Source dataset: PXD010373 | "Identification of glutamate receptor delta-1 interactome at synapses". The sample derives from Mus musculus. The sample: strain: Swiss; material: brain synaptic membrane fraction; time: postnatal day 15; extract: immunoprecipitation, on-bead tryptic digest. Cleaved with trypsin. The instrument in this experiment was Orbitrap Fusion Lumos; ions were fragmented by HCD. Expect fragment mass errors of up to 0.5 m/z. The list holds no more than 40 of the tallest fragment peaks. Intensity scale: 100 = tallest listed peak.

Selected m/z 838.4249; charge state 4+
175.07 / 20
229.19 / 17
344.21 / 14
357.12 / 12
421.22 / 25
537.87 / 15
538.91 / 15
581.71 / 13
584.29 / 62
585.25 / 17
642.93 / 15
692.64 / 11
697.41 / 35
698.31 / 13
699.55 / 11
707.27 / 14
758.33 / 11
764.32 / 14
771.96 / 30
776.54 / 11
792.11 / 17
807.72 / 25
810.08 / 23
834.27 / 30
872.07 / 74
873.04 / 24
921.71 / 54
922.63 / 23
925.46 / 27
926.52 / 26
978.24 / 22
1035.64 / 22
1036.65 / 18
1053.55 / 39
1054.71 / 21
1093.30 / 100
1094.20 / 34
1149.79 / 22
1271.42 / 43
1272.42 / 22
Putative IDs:
- NRDLGSKESSPLEEAEVLDDIQDLIYFVR [near certain]
Bond coverage: 17 of 28; Neutral mass: 3349.670 Da; Order not fixed by the main ion series: N1-S10, P11-L12, F27-V28
Assigned peaks: 175.07 y1, 421.22 y3, 537.87 b10^2+, 538.91 b15^3+, 581.71 b16^3+, 584.29 y4, 585.25 y4 iso1, 642.93 b12^2+, 697.41 y5, 698.31 y5 iso1, 707.27 b13^2+, 771.96 b14^2+, 807.72 b15^2+, 834.27 p-H2O^4+, 872.07 b16^2+, 921.71 b17^2+, 925.46 y7, 978.24 b18^2+, 1035.64 b19^2+, 1053.55 y8, 1054.71 y8 iso1, 1093.30 b20^2+, 1149.79 b21^2+, 1271.42 b23^2+